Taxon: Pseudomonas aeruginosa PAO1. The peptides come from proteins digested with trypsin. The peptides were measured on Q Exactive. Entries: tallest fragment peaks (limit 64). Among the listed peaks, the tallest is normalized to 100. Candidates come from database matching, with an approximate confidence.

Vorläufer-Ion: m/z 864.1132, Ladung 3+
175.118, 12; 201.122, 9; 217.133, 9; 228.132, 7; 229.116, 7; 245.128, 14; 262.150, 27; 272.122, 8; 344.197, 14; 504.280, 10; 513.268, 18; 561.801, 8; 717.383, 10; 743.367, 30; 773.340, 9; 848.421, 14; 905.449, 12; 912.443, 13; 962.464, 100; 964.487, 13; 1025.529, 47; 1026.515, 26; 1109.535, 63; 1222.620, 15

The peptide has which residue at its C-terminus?
Arginine, R.

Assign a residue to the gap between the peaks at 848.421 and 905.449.
Spacing 57.028 -> glycine (G), residue mass 57.021.

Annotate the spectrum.
175.118 is y1+; 262.150 is y2+; 504.280 is y4+; 717.383 is y6+; 848.421 is y7+; 905.449 is y8+; 962.464 is y9+; 1109.535 is y10+; 1222.620 is y11+; 272.122 is b3+; 513.268 is b5+; 912.443 is b9+; 1025.529 is b10+; 245.128 is y2-NH3+; 201.122 is int DI-CO; 229.116 is int DI; 344.197 is int PFV

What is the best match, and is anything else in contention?
VGDIQIGNDLPFVLFGGMNVLESR
Conf.: high, 99%
Other possibilities: none found